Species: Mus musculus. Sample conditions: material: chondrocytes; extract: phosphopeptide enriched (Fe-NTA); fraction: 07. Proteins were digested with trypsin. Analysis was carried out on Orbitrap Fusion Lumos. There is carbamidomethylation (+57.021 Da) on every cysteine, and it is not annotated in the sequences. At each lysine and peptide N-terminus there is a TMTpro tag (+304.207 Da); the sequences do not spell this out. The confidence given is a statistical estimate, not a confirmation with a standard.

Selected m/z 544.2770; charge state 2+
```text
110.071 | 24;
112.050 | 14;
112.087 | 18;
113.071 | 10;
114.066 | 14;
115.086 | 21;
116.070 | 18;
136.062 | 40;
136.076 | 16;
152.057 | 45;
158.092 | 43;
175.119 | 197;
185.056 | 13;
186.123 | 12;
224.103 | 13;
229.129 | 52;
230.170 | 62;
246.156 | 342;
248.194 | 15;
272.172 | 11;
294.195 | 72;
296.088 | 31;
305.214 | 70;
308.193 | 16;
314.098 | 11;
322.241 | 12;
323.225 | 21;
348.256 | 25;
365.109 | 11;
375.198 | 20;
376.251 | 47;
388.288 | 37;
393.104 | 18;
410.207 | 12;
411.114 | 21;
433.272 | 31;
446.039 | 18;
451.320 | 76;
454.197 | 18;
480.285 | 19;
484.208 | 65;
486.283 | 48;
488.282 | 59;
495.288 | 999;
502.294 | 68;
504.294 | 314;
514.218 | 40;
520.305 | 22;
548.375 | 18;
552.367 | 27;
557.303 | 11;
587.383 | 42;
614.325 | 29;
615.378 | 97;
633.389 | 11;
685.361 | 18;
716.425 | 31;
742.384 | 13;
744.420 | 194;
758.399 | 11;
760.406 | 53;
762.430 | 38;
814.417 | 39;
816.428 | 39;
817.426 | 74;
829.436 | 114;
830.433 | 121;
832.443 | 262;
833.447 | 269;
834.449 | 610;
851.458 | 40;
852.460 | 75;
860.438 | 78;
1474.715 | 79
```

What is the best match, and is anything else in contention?
AGS[Phospho]LEAR
Match confidence: 0.99

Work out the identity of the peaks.
175.119 y(1) | 246.156 y(2) | 375.198 y(3) | 488.282 y(4) | 376.251 b(1) | 433.272 b(2) | 158.092 y(1)-NH3 | 229.129 y(2)-NH3 | 557.303 y(5)-H3PO4 | 614.325 y(6)-H3PO4 | 502.294 b(3)-H3PO4 | 615.378 b(4)-H3PO4 | 744.420 b(5)-H3PO4 | 348.256 a(1) | 495.288 p-H3PO4++ | 112.087 R-NH3 immonium | 305.214 tag ion

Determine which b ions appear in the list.
b1 and b2.

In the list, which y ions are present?
y1, y2, y3 and y4.